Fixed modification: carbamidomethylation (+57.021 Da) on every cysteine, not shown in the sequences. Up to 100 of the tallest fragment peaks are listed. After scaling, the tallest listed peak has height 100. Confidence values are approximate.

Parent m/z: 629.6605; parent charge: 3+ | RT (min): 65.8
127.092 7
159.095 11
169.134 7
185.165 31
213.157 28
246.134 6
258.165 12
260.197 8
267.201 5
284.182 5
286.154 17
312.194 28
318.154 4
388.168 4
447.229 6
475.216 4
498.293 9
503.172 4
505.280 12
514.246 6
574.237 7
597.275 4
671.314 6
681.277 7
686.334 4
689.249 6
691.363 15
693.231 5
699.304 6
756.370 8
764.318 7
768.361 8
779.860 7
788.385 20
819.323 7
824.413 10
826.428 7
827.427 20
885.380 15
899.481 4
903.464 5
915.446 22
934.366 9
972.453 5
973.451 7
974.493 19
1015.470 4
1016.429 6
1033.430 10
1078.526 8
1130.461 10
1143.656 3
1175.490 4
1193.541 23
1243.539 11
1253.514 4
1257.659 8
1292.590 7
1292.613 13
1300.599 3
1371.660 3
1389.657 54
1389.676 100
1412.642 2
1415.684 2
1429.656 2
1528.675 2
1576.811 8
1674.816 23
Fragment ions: y2 260.20 | y4 505.28 | y5 691.36 | y7 915.45 | y8 1078.53 | y9 1193.54 | y9^2 597.28 | y10 1292.61 | y11 1389.66 | y12^2 788.39 | y13 1674.82 | b2 213.16 | y11-H2O 1371.66 | y11-H2O^2 686.33 | y12-NH3^2 779.86 | a2 185.17 | internal PVDY 475.22 | internal YSHW 574.24 | imm W 159.10
Sequences that fit:
#1 VLVWPVDYSHWMNIK: near certain, 99%
Calculated monoisotopic mass: 1885.9549 Da
Precursor error: +2.5 ppm
Matched intensity: 39%
Bond coverage: 10 of 14
Order not shown by the fragments: V1-L2, S9-H10, M12-N13, I14-K15

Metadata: Sample source (organism): Mus musculus. The sample was digested using trypsin. Spectra were acquired on TripleTOF 5600.